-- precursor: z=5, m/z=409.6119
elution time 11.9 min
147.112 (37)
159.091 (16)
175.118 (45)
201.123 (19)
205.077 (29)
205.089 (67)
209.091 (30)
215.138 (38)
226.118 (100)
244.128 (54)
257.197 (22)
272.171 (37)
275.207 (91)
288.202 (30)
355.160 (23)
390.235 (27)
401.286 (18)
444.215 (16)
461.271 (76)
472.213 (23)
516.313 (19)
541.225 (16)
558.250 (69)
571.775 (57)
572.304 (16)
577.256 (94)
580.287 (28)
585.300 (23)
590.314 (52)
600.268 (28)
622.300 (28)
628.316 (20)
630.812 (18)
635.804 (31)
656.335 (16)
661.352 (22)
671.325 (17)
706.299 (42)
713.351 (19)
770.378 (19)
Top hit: LDKENAIDRAEQAEADKK, probability 0.50 or LDKENALDRAEQAEADKK, probability 0.50
I/L variants: identical fragment masses.
Precursor neutral mass: 2043.023 Da
Peak assignments under the best match:
y1	147.11
y2	275.21
y3	390.24
y4	461.27
y5	590.31
y6	661.35
y11 2+	630.81
b11 2+	628.32
y2-H2O	257.20
y5-H2O	572.30
y11-NH3 2+	622.30
a2	201.12
int. DRAE	472.21
Further peaks fit a co-eluting peptide: GKLDGNQDLIR, 3+, precursor 410.23. Ions: y1 175.12, y2 288.20, y3 401.29, y4 516.31, b6 585.30, b7 713.35

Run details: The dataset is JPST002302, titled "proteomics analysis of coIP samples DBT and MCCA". Sample from Mus musculus. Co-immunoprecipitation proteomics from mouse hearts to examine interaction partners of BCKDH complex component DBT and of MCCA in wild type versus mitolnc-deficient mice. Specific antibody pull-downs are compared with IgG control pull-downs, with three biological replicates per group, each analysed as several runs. The sample: genotype: wild type; treatment: IgG control pull-down. Peptides were produced with trypsin as the protease. MS2 spectra: HCD, acquired on Q Exactive.